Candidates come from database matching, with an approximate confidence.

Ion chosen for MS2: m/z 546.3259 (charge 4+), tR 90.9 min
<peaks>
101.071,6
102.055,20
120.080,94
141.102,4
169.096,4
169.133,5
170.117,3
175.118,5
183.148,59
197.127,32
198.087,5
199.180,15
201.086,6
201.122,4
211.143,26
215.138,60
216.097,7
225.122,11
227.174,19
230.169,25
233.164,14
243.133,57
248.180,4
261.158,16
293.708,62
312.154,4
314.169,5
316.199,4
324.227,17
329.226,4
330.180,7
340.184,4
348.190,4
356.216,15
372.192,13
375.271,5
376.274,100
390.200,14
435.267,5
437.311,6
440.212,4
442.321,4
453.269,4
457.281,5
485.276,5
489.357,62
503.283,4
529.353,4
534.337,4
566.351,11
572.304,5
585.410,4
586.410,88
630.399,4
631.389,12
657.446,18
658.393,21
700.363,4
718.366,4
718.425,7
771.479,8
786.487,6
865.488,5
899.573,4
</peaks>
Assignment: EIFLSQPILLELEAPLK(tmt) (very strong, 99%)
Chemical formula: C101[13C]4H173N20[15N]O28
Calculated mass: 2181.2863 Da
Matched intensity: 85%
Bond coverage: 10 of 16
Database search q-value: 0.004
Observed mass: 2181.274 Da
Residues the ladder does not order: E1-I2, S5-Q6, P7-E11
Explained peaks:
101.071: Imm-Q
102.055: a1+
120.080: Imm-F
141.102: int AP-CO
169.096: int AP
183.148: int PI-CO
198.087: int SQ-H2O
199.180: int IL-CO
201.086: int EA
201.122: int LS
211.143: int PI
215.138: a2+
216.097: int SQ
225.122: b2-H2O+
227.174: int IL
230.169: tag ion
233.164: int IF-CO
243.133: b2+
261.158: int IF
293.708: y3++
314.169: int LEA
324.227: int PIL
329.226: y4++
330.180: int FLS-H2O
348.190: int FLS
356.216: int LLE
372.192: b3-H2O+
376.274: y1+
390.200: b3+
437.311: int PILL
485.276: b4-H2O+
489.357: y2+
503.283: b4+
566.351: int PILLE
572.304: b5-H2O+
586.410: y3+
657.446: y4+
700.363: b6-H2O+
718.366: b6+
786.487: y5+
899.573: y6+

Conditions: Sampled organism(s): Mus musculus. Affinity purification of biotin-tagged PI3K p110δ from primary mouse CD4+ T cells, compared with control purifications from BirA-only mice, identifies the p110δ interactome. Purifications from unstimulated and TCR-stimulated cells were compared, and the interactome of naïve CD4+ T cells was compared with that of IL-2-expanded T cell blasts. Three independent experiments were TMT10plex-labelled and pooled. Experimental condition: material: CD4+ T cell blasts; extract: streptavidin affinity purification; mixed: p110δ-AviTag vs control pull-down, unstimulated vs TCR-stimulated. Proteolysis was carried out with trypsin. Recorded with HCD fragmentation (instrument: Q Exactive Plus).